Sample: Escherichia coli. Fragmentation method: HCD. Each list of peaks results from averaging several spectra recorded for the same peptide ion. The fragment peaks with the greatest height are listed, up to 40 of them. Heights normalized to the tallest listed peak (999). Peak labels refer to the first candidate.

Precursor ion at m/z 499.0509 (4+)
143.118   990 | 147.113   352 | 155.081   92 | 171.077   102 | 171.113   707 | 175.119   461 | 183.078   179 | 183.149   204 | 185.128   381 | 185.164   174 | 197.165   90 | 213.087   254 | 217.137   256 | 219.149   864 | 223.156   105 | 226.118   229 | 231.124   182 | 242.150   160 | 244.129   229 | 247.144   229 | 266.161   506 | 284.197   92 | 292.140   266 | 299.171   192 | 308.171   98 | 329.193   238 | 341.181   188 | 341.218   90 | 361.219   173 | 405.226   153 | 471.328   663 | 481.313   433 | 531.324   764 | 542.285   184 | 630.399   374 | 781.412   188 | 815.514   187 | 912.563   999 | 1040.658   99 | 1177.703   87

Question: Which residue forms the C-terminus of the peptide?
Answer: Arginine, i.e. R.

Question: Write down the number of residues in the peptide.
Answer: A total of 19 residues.

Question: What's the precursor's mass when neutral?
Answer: 1992.174 Da, the result of (m/z minus 1.00728) times 4.

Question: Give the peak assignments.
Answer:
ion	m/z
a2	143.118
internal-PG	155.081
b2	171.113
y1	175.119
internal-QP	226.118
internal-IQ	242.150
internal-HK	266.161
b3	284.197
internal-PGH	292.140
internal-GIQ	299.171
internal-GHI	308.171
y3	361.219
internal-PGHI	405.226
y5	531.324
internal-PGHIH	542.285
y6	630.399
y8	815.514
y9	912.563
y10	1040.658

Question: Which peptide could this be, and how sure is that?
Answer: IGIQPGHIHKPGKVGIVSR (0.99)

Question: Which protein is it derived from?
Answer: Succinate--CoA ligase [ADP-forming] subunit alpha (sucD, P0AGE9), residues 135 to 153.

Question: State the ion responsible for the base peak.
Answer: That peak, m/z 912.563, is y9: the last 9 residues (PGKVGIVSR), charge 1+.